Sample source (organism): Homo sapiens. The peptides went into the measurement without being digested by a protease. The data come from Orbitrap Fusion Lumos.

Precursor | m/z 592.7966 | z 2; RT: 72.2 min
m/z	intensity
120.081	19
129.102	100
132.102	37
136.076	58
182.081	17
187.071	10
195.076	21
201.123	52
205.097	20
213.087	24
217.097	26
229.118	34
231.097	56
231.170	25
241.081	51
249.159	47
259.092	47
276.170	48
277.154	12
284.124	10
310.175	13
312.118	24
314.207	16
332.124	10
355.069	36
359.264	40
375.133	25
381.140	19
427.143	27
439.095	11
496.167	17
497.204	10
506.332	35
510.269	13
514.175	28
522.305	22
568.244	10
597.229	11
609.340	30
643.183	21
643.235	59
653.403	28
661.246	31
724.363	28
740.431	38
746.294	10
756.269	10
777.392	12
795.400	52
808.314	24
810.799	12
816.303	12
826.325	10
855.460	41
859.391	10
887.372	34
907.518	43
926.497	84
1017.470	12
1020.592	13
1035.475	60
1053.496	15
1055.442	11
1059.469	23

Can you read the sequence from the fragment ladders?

Neutral precursor mass: 1183.579 Da, from m/z 592.7966 at charge 2+.

From the C-terminus, the y series, with water plus one proton (19.018) as its origin:
y1 132.102: +113.084 = L/I
y2 231.170: +99.068 = V
y3 359.264: +128.094 = K
y4 506.332: +147.068 = F
y5 653.403: +147.071 = F
y6 740.431: +87.028 = S
y7 855.460: +115.029 = D
y8 926.497: +71.037 = A
From: last y ion; to: whole peptide (MH+); difference: 258.09 = a gap consistent with E + E

b-ion series, N-terminus onward, starting at 1.007 (a proton):
b2 259.092: +258.085 = a gap consistent with E + E
b(n) 826.325: +567.233 = a stretch that the mass alone does not identify
b(n) 1053.496: +227.171 = a gap consistent with K + V
From the last b ion up to MH+ less water: 113.08 = L/I

Putting the steps together: [gap 258.085]ADSFFKVL. This is not a full sequence. L is written for L/I.

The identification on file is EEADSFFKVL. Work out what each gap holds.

EE accounts for the 258.085 gap (calc. 258.085).
Peptide mass: 1183.576 Da (calculated).

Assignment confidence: secure
Labelled peaks: 120.08 = immonium F, 132.10 = y1, 231.10 = a2, 231.17 = y2, 241.08 = b2-H2O, 259.09 = b2, 312.12 = b3-H2O, 359.26 = y3, 427.14 = b4-H2O, 497.20 = int DSFF, 506.33 = y4, 510.27 = int SFFK, 514.18 = b5-H2O, 522.31 = int FFKV, 653.40 = y5, 661.25 = b6-H2O, 740.43 = y6, 808.31 = b7-H2O, 826.33 = b7, 855.46 = y7, 926.50 = y8, 1035.48 = b9-H2O, 1053.50 = b9